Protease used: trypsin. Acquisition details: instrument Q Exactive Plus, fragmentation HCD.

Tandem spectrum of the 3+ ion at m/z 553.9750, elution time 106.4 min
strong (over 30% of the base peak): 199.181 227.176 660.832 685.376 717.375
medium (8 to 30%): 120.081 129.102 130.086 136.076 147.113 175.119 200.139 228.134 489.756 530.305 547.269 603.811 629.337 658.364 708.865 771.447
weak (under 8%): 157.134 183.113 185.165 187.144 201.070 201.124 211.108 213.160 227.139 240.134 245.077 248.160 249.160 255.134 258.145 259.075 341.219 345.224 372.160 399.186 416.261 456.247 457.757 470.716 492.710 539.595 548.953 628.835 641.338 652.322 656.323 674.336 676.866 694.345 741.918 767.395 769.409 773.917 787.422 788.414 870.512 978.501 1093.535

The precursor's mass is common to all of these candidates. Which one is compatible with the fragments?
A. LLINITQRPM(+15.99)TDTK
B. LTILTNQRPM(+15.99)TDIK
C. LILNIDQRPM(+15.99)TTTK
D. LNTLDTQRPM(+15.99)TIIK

Which one? C, LILNIDQRPM(+15.99)TTTK. b and y ions matched in the spectrum: 9 for A, 2 for B, 12 for C and 4 for D.

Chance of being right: 0.99
Assigned peaks: 717.38 -> y12^2; 199.18 -> a2; 685.38 -> y12-CH4SO^2; 660.83 -> y11^2; 227.18 -> b2; 129.10 -> y1-H2O; 489.76 -> y8^2; 228.13 -> int. LN; 147.11 -> y1; 603.81 -> y10^2; 200.14 -> int. LN-CO; 708.87 -> y12-NH3^2; 130.09 -> y1-NH3; 629.34 -> y11-CH4SO^2 iso1; 547.27 -> y9^2; 773.92 -> y13^2; 628.84 -> y11-CH4SO^2; 248.16 -> y2; 457.76 -> y8-CH4SO^2; 652.32 -> y11-NH3^2; 978.50 -> y8; 1093.54 -> y9; 341.22 -> int. ILN; 456.25 -> int. LNID; 741.92 -> y13-CH4SO^2; 694.35 -> y6